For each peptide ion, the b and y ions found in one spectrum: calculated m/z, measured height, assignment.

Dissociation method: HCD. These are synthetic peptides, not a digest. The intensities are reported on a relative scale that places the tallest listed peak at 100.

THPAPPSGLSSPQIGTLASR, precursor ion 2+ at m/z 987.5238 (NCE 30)
(239.114 35) (b2+), (336.167 5) (b3+), (407.204 17) (b4+), (604.341 3) (y6+), (735.899 3) (y15++), (784.426 100) (y16++)
(819.944 2) (y17++), (868.471 14) (y18++), (942.537 7) (y9+), (1029.569 3) (y10+), (1116.601 6) (y11+), (1286.706 1) (y13+)
(1373.738 2) (y14+), (1470.791 6) (y15+), (1567.844 19) (y16+), (1638.881 2) (y17+), (1735.934 6) (y18+)

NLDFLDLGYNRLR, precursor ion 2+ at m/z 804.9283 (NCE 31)
(175.119 23) (y1+), (228.134 24) (b2+), (288.203 4) (y2+), (343.161 18) (b3+), (389.720 2) (y6++), (444.304 2) (y3+)
(446.262 100) (y7++), (490.230 10) (b4+), (503.775 6) (y8++), (560.317 4) (y9++), (603.314 3) (b5+), (633.851 81) (y10++)
(691.365 11) (y11++), (718.341 10) (b6+), (721.410 3) (y5+), (747.907 4) (y12++), (778.432 9) (y6+), (891.516 20) (y7+)
(1006.543 6) (y8+), (1119.627 3) (y9+), (1266.695 2) (y10+), (1381.722 3) (y11+), (1434.738 4) (b12+)

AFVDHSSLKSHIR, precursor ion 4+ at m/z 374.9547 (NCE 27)
(175.119 23) (y1+), (213.135 12) (y3++), (219.113 17) (b2+), (256.651 24) (y4++), (288.203 14) (y2+), (318.181 1) (b3+)
(320.698 8) (y5++), (355.537 68) (y9+++), (377.240 4) (y6++), (393.879 61) (y10+++), (420.756 10) (y7++), (425.262 21) (y3+)
(426.902 100) (y11+++), (464.272 45) (y8++), (475.925 49) (y12+++), (512.294 76) (y4+), (532.802 55) (y9++), (590.315 99) (y10++)
(639.849 22) (y11++), (640.389 25) (y5+), (753.473 5) (y6+), (840.505 14) (y7+), (927.537 19) (y8+)